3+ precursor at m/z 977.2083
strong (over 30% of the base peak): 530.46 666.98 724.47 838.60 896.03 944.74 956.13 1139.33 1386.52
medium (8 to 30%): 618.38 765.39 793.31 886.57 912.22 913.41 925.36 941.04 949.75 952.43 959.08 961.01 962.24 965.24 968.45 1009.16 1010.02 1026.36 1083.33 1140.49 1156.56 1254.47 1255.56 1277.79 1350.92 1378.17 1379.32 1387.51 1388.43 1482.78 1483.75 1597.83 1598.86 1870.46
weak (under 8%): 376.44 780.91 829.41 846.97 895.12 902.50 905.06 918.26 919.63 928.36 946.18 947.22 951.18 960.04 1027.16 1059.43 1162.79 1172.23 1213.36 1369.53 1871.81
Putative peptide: [TMT6plex]-K[TMT6plex]K[TMT6plex]DASDDLDDLNFFNQK[TMT6plex] - 99%
Modified residues: a TMT 6/10/11-plex tag on the N-terminus, a TMT 6/10/11-plex tag on K1, a TMT 6/10/11-plex tag on K2 and a TMT 6/10/11-plex tag on K17; Calculated monoisotopic mass: 2928.6004 Da; Precursor mass error: +0.9 ppm; Matched intensity: 60%; Bonds covered: 13 of 16; Protein: Eukaryotic translation initiation factor 2 subunit 2 (EIF2S2, P20042); Protein positions: 63-79; Taxon: Homo sapiens; Neutral mass: 2928.603 Da; Order not fixed by the main ion series: A4-D6, N15-Q16
Ion assignments: 896.03 b_10++, 724.47 b_7++, 530.46 b_3++, 838.60 b_9++, 666.98 b_6++, 944.74 b_2, 1139.33 y_7, 1083.33 b_13++, 1254.47 y_8, 1482.78 y_10, 1140.49 y_7 isotope, 912.22 y_5, 765.39 y_4, 1597.83 y_11, 618.38 y_3, 1026.36 y_6, 1156.56 b_14++, 952.43 b_11++, 1255.56 y_8 isotope, 1277.79 b_16++, 1483.75 y_10 isotope, 913.41 y_5 isotope, 1598.86 y_11 isotope, 1059.43 b_3, 829.41 b_9-H2O++, 780.91 b_8++, 1369.53 y_9, 1027.16 y_6 isotope, 1172.23 y_16++, 376.44 y_1

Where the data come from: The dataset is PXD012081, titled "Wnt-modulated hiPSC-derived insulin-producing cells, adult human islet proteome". The specimen is from Homo sapiens. The proteins underwent trypsin digestion. The fragmentation method was CID, and the measurements were made on Orbitrap Fusion. Fragment masses are of low resolution, good to about 0.5 m/z.